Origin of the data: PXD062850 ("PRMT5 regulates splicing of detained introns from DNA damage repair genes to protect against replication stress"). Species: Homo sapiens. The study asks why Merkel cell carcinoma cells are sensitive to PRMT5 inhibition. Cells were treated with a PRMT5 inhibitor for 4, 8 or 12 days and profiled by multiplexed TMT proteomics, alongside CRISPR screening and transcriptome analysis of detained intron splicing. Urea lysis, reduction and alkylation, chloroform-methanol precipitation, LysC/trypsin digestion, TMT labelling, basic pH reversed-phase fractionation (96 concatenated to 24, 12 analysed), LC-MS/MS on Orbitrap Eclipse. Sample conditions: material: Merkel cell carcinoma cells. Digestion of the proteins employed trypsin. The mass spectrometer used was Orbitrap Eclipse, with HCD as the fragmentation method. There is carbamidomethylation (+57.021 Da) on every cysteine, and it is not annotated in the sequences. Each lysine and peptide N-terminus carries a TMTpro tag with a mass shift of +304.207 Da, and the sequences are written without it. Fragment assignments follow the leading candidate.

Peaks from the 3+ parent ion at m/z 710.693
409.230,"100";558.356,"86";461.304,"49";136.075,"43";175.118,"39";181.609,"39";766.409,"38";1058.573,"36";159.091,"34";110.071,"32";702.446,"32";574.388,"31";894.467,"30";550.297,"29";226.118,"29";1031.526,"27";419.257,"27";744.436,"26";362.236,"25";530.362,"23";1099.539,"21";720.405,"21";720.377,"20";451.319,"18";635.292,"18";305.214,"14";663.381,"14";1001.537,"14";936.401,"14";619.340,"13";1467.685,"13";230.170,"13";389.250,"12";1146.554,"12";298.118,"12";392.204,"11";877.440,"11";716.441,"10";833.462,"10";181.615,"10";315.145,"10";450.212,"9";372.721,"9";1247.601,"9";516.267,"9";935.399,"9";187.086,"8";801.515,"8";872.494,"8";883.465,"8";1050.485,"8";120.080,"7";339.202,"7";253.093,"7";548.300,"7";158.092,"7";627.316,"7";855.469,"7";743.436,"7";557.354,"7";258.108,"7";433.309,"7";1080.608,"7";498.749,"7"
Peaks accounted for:
175.118 → y(1)+
389.250 → y(3)+
619.340 → y(5)+
766.409 → y(6)+
894.467 → y(7)+
1031.526 → y(8)+
516.267 → y(8)++
1146.554 → y(9)+
1247.601 → y(10)+
1467.685 → y(12)+
419.257 → b(1)+
550.297 → b(2)+
663.381 → b(3)+
720.405 → b(4)+
883.465 → b(5)+
1099.539 → b(7)+
158.092 → y(1)-NH3+
877.440 → y(7)-NH3+
855.469 → a(5)+
110.071 → immonium H
120.080 → immonium F
136.075 → immonium Y
305.214 → tag ion
Ranked matches:
1. NMLGYTDHQFTELTR [99%]
Modified residues: only the fixed ones
Formula: C87[13C]7H145N23[15N]2O29S
Share of listed intensity explained: 36%
Cleavages seen: 12 of 14
Specificity: one end was not made by the enzyme
Order not fixed by the main ion series: T11-E12, L13-T14